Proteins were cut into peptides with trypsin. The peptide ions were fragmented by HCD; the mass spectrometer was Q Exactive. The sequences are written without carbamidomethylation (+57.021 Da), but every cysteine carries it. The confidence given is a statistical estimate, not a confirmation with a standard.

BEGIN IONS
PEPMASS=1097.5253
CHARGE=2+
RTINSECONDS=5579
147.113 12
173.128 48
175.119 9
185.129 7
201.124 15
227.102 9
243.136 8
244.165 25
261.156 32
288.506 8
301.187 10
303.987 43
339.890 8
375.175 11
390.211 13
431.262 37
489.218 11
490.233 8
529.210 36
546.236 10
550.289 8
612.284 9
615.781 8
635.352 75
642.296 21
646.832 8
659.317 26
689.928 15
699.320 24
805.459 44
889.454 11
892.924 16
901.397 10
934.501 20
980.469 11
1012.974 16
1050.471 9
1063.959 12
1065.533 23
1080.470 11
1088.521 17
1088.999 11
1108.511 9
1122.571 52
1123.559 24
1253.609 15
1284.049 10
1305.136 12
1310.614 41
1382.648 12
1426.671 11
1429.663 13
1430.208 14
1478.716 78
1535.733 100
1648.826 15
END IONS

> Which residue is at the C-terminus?
Lysine (K).

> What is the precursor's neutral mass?
2193.036 Da, found by subtracting 1.00728 from the m/z and multiplying the difference by 2.

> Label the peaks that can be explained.
147.113,y1
261.156,y2
431.262,y4
635.352,y6
805.459,y8
934.501,y9
1065.533,y10
1122.571,y11
1253.609,y12
1310.614,y13
1478.716,y15
1535.733,y16
1648.826,y17
375.175,b4
546.236,b6
659.317,b7
529.210,b6-NH3
642.296,b7-NH3
699.320,b8-NH3
1088.521,parent-H2O 2+
1088.999,parent-NH3 2+

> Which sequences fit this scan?
#1 GIGM[Oxidation]GNLGPAGMGMEGIGFGINK (prob. 99%)

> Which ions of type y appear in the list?
y1, y2, y4, y6, y8, y9, y10, y11, y12, y13, y15, y16 and y17.

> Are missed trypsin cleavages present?
No missed cleavages.

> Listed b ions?
b4, b6 and b7.

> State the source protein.
Heterogeneous nuclear ribonucleoprotein M (HNRNPM, A0A3Q1MJD5), residues 323 to 345; the same sequence is also encoded elsewhere (other genes: 1).